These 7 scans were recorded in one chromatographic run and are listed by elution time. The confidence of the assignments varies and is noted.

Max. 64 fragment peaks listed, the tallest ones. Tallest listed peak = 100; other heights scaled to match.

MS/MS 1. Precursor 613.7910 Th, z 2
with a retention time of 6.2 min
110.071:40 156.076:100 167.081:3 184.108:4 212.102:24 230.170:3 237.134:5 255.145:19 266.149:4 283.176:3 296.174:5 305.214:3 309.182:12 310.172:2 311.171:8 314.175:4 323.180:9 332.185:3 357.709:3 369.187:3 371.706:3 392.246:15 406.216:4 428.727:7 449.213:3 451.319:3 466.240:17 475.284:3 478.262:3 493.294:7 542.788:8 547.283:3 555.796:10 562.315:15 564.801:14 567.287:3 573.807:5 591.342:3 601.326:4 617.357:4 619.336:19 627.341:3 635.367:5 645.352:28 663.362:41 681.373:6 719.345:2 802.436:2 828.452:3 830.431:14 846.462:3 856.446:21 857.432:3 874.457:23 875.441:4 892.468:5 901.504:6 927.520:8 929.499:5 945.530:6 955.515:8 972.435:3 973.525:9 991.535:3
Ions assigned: 110.071 -> imm H | 156.076 -> y1 | 184.108 -> internal PN-CO | 212.102 -> internal PN | 237.134 -> y2-H2O | 255.145 -> y2 | 305.214 -> tag ion | 311.171 -> internal PNV | 369.187 -> y3 | 392.246 -> b1 | 449.213 -> y4-NH3 | 466.240 -> y4 | 475.284 -> b2-H2O | 493.294 -> b2 | 562.315 -> b3-H3PO4 | 564.801 -> precursor-H3PO4^2+ | 567.287 -> y5 | 663.362 -> b4-H3PO4 | 874.457 -> b6-H3PO4 | 972.435 -> b6 | 973.525 -> b7-H3PO4
Match: [TMTpro]-STS[Phospho]TPNVH
Assignment confidence: 90%
Runners-up: [TMTpro]-STST[Phospho]PNVH, 5%
The peaks do not settle the modification site.
Stretches of unproven order: none

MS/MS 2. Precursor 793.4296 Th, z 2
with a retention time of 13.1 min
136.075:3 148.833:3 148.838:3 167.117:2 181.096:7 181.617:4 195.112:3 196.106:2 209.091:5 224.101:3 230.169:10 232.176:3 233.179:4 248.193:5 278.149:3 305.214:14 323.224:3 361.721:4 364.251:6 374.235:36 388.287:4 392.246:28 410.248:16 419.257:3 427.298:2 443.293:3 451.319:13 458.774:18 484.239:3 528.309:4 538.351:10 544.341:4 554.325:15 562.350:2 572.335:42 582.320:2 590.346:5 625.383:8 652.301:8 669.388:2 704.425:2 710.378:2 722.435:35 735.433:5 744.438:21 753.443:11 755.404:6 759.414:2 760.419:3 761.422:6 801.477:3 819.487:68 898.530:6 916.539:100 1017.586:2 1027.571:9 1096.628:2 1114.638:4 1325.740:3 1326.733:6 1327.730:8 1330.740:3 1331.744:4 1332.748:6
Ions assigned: 167.117 -> internal PP-CO | 195.112 -> internal PP | 305.214 -> tag ion | 361.721 -> y4^2+ | 410.248 -> y5^2+ | 451.319 -> y1 | 458.774 -> y6^2+ | 538.351 -> y2 | 572.335 -> b3-H3PO4 | 625.383 -> y3 | 652.301 -> b3-H2O | 669.388 -> b4-H3PO4 | 704.425 -> y4-H2O | 722.435 -> y4 | 744.438 -> precursor-H3PO4^2+ | 801.477 -> y5-H2O | 819.487 -> y5 | 898.530 -> y6-H2O | 916.539 -> y6 | 1017.586 -> y7 | 1096.628 -> y8-H2O | 1114.638 -> y8
Match: [TMTpro]-S[Phospho]PTPPPSSK[TMTpro]
Assignment confidence: 98%
Runners-up: none found
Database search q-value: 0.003
From protein: Transcription factor SPT20 homolog (SUPT20H, Q8NEM7)
Stretches of unproven order: none

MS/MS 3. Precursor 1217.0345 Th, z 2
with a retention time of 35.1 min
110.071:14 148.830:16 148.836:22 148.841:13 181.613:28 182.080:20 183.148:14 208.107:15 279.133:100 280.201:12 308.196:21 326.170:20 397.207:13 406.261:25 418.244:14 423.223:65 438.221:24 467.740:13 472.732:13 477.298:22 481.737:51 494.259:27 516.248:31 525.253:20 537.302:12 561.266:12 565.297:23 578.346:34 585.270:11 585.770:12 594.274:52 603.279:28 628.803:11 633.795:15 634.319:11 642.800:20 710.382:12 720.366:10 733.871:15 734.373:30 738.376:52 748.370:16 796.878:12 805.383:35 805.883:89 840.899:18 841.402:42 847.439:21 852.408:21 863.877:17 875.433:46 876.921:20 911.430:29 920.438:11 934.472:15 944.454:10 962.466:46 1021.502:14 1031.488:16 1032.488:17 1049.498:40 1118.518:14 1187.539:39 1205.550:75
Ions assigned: 110.071 -> imm H | 182.080 -> y1 | 279.133 -> y2 | 308.196 -> internal PPI | 326.170 -> internal PID | 397.207 -> internal PIDA | 406.261 -> b1 | 423.223 -> internal PPID | 477.298 -> b2 | 494.259 -> internal PPIDA | 565.297 -> internal PPIDAA | 578.346 -> b3 | 710.382 -> a4 | 720.366 -> b4-H2O | 738.376 -> b4 | 847.439 -> a5 | 875.433 -> b5 | 934.472 -> a6 | 944.454 -> b6-H2O | 962.466 -> b6 | 1021.502 -> a7 | 1031.488 -> b7-H2O | 1032.488 -> b7-H2O iso1 | 1049.498 -> b7 | 1118.518 -> b8-H2O | 1205.550 -> b9-H3PO4
Match: [TMTpro]-TATC[Carbamidomethyl]HSSSS[Phospho]PPIDAASAEPY
Assignment confidence: 75%
Runners-up: [TMTpro]-TATC[Carbamidomethyl]HSSS[Phospho]SPPIDAASAEPY, 20%
The peaks do not settle the modification site.
From protein: Microtubule-associated protein 1B (MAP1B, P46821)

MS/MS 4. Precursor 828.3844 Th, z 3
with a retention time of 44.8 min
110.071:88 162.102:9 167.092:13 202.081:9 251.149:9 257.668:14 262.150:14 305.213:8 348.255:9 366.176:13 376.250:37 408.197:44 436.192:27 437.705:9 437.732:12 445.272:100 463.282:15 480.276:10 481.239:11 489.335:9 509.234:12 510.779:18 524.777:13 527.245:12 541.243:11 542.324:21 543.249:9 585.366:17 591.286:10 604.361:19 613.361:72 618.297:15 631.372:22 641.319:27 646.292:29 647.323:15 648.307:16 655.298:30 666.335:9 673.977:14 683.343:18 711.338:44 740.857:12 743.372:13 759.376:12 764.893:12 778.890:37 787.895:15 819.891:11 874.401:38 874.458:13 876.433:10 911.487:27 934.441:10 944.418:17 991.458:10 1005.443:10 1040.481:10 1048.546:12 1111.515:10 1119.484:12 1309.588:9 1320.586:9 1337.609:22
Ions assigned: 110.071 -> imm H | 202.081 -> internal NS | 251.149 -> internal HL | 305.213 -> tag ion | 348.255 -> a1 | 366.176 -> internal HLD | 376.250 -> b1 | 436.192 -> internal PGSGH | 445.272 -> b2-H3PO4 | 509.234 -> internal PEGPGA | 524.777 -> b9-H3PO4^2+ | 542.324 -> b3-H3PO4 | 543.249 -> b2 | 591.286 -> internal PGAHLD | 613.361 -> b4-H3PO4 | 666.335 -> b12-H3PO4^2+ | 683.343 -> a4 | 711.338 -> b4 | 743.372 -> b14-H3PO4^2+ | 778.890 -> b15-H3PO4^2+ | 911.487 -> b8-H3PO4 | 991.458 -> b8-H2O | 1048.546 -> b9-H3PO4 | 1111.515 -> y11 | 1320.586 -> y13-NH3 | 1337.609 -> y13
Match: [TMTpro]-AS[Phospho]PAPGSGHPEGPGAHLDMNSL
Assignment confidence: 90%
Runners-up: none found
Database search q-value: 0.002
From protein: Mitochondrial import receptor subunit TOM70 (TOMM70, O94826)
Stretches of unproven order: P3-A4, P5-H9, P10-E11, G12-L22

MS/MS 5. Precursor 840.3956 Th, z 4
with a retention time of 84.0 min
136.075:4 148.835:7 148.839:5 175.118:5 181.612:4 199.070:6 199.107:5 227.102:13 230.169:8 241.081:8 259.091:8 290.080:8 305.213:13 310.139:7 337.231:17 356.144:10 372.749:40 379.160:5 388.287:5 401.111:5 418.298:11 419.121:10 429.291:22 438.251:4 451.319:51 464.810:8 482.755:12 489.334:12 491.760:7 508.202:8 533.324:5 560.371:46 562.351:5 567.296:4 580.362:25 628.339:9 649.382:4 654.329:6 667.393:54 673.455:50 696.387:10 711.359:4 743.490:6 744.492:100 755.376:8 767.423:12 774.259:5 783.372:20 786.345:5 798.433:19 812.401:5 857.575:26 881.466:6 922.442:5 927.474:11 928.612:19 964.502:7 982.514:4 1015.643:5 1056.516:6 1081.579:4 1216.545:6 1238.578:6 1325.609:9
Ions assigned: 199.107 -> internal PE-CO | 227.102 -> internal PE | 241.081 -> internal EE-H2O | 259.091 -> internal EE | 290.080 -> internal EC[Carbamidomethyl] | 305.213 -> tag ion | 356.144 -> internal PEE | 401.111 -> internal EEC[Carbamidomethyl]-H2O | 418.298 -> b1 | 419.121 -> internal EEC[Carbamidomethyl] | 451.319 -> y1 | 489.334 -> b2 | 560.371 -> b3 | 562.351 -> y2-H2O | 580.362 -> y2 | 649.382 -> y3-H2O | 667.393 -> y3 | 673.455 -> b4 | 744.492 -> b5 | 774.259 -> internal PEEC[Carbamidomethyl]EE | 786.345 -> y10^2+ | 798.433 -> y4 | 857.575 -> b6 | 927.474 -> y5 | 928.612 -> b7 | 1015.643 -> b8 | 1056.516 -> y6 | 1216.545 -> y7
Match: [TMTpro]-LAALALASSENSSST[Phospho]PEEC[Carbamidomethyl]EEMSEK[TMTpro]
Assignment confidence: 30%
Runners-up: [TMTpro]-LAALALASS[Phospho]ENSSSTPEEC[Carbamidomethyl]EEMSEK[TMTpro], 20%; [TMTpro]-LAALALASSENS[Phospho]SSTPEEC[Carbamidomethyl]EEMSEK[TMTpro], 15%; [TMTpro]-LAALALASSENSS[Phospho]STPEEC[Carbamidomethyl]EEMSEK[TMTpro], 15%; another sequence or form, 20%
The peaks do not settle the modification site.
From protein: Nucleolar protein 56 (NOP56, O00567)

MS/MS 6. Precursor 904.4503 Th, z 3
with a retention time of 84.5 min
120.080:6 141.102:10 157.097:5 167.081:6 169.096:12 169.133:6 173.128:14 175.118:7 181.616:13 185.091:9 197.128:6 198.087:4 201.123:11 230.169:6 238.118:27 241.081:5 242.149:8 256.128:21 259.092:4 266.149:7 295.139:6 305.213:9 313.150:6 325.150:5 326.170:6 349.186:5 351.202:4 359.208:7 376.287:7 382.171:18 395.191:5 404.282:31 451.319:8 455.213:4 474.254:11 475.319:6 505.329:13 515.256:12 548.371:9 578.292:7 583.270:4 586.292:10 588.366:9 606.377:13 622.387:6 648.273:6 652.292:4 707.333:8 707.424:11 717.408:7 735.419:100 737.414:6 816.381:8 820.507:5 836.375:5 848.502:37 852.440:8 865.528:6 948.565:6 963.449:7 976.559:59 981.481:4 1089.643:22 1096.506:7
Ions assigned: 141.102 -> internal PA-CO | 157.097 -> internal PS-CO | 167.081 -> internal PS-H2O | 169.096 -> internal PA | 169.133 -> internal PV-CO | 185.091 -> internal PS | 197.128 -> internal PV | 201.123 -> y2-H2O | 238.118 -> internal PAS-H2O | 241.081 -> internal EE-H2O | 242.149 -> internal IQ | 256.128 -> internal PAS | 259.092 -> internal EE | 295.139 -> internal PSQ-H2O | 305.213 -> tag ion | 313.150 -> internal PSQ | 326.170 -> internal PVE | 376.287 -> a1 | 404.282 -> b1 | 455.213 -> internal PVEE | 474.254 -> y5 | 505.329 -> b2 | 583.270 -> internal PVEEQ | 588.366 -> b3-H2O | 606.377 -> b3 | 707.424 -> a4 | 717.408 -> b4-H2O | 735.419 -> b4 | 820.507 -> a5 | 848.502 -> b5 | 948.565 -> a6 | 976.559 -> b6 | 1089.643 -> b7
Match: [TMTpro]-VTTEIQLPSQSPVEEQS[Phospho]PASLS
Assignment confidence: 50%
Runners-up: [TMTpro]-VTTEIQLPSQS[Phospho]PVEEQSPASLS, 30%; [TMTpro]-VTTEIQLPS[Phospho]QSPVEEQSPASLS, 5%
The peaks do not settle the modification site.
From protein: LIM domain only protein 7 (LMO7, Q8WWI1)

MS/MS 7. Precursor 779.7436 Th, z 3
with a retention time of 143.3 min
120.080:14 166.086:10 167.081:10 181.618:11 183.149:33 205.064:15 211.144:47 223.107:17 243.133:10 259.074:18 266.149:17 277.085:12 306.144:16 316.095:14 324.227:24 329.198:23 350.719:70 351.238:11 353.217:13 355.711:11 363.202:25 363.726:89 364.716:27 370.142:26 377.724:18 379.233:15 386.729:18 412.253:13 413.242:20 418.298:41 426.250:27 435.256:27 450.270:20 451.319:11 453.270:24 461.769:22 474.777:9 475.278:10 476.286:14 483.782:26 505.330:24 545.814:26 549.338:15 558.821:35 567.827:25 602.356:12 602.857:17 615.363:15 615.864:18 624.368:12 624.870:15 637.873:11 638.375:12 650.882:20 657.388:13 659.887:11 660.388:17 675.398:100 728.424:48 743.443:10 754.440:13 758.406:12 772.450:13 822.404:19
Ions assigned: 120.080 -> imm F | 166.086 -> y1 | 223.107 -> y2 | 306.144 -> y3-CH4SO | 370.142 -> y3 | 418.298 -> b1 | 505.330 -> b2 | 675.398 -> b4-H3PO4 | 758.406 -> y7-CH4SO | 772.450 -> b5-H3PO4 | 822.404 -> y7
Match: [TMTpro]-LSTS[Phospho]PPPPAIAVPLLEM[Oxidation]GF
Assignment confidence: 80%
Runners-up: [TMTpro]-LST[Phospho]SPPPPAIAVPLLEM[Oxidation]GF, 10%
The peaks do not settle the modification site.
From protein: Probable E3 ubiquitin-protein ligase HERC1 (HERC1, Q15751)

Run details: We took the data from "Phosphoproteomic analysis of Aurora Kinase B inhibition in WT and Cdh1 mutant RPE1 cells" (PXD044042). Sample species: Homo sapiens. Conditions of this sample: strain: RPE1; material: cells; tmt mix: wild type and Cdh1 mutant, barasertib and untreated. enzyme=trypsin. Instrument and fragmentation method: Orbitrap Eclipse, HCD.